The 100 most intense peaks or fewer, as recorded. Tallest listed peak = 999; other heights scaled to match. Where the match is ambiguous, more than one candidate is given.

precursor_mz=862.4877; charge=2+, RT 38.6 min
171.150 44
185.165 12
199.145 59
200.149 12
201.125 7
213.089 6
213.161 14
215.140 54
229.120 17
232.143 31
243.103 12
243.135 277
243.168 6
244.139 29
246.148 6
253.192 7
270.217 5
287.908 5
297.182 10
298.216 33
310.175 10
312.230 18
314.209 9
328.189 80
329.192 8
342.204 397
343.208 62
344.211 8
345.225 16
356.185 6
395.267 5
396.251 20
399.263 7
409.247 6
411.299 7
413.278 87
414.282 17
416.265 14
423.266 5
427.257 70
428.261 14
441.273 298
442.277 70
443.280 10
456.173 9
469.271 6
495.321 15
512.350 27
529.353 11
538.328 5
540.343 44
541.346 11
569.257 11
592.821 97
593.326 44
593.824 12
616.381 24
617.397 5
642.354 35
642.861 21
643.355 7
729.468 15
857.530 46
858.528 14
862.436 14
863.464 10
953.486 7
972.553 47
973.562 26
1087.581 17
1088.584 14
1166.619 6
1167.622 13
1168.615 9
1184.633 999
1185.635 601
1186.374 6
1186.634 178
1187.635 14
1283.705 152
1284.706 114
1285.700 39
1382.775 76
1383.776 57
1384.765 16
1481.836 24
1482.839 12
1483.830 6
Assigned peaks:
m/z 232.143: y2
m/z 345.225: y3
m/z 416.265: y4
m/z 529.353: y5
m/z 616.381: y6
m/z 729.468: y7
m/z 857.530: y8
m/z 972.553: y9
m/z 1087.581: y10
m/z 1184.633: y11
m/z 592.821: y11++
m/z 1283.705: y12
m/z 642.354: y12++
m/z 1382.775: y13
m/z 1481.836: y14
m/z 243.135: b2
m/z 342.204: b3
m/z 441.273: b4
m/z 540.343: b5
m/z 1166.619: y11-H2O
m/z 423.266: b4-H2O
m/z 215.140: a2
m/z 314.209: a3
m/z 413.278: a4
m/z 512.350: a5
m/z 171.150: int(VV-CO)
m/z 199.145: int(VV)
m/z 201.125: int(LS)
m/z 213.089: int(PD)
m/z 229.120: int(EV)
m/z 298.216: int(VVV)
m/z 328.189: int(EVV)
m/z 395.267: int(VVVP)
m/z 427.257: int(EVVV)
m/z 456.173: int(PDDQ)
m/z 569.257: int(PDDQL)
m/z 200.149: int(VV) iso1
m/z 244.139: b2 iso1
m/z 329.192: int(EVV) iso1
m/z 343.208: b3 iso1
m/z 344.211: b3 iso2
m/z 414.282: a4 iso1
m/z 428.261: int(EVVV) iso1
m/z 442.277: b4 iso1
m/z 443.280: b4 iso2
m/z 541.346: b5 iso1
m/z 593.326: y11++ iso1
m/z 593.824: y11++ iso2
m/z 642.861: y12++ iso1
m/z 858.528: y8 iso1
m/z 973.562: y9 iso1
m/z 1088.584: y10 iso1
m/z 1185.635: y11 iso1
m/z 1186.634: y11 iso2
m/z 1187.635: y11 iso3
m/z 1284.706: y12 iso1
m/z 1285.700: y12 iso2
m/z 1383.776: y13 iso1
m/z 1482.839: y14 iso1
Sequences that fit:
#1 IEVVVPDDQLSLAIGR (high)
Molecular formula: C76H130N20O25
Error: +5.4 ppm
Bond coverage: 13 of 15
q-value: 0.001

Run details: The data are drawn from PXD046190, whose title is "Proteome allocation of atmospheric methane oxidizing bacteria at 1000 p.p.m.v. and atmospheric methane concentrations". The study covers Methylocystis rosea SV97 and Methylocapsa palsarum. Lyophilized filter-grown cells sonicated in urea/SDC/TEAB, reduced with DTT, alkylated with IAA, digested with Lys-C and trypsin, SDC precipitated, C18 cleanup; label-free LC-MS/MS on Orbitrap Exploris 480. Proteolysis: trypsin. Instrument = Orbitrap Exploris 480; fragmentation = HCD.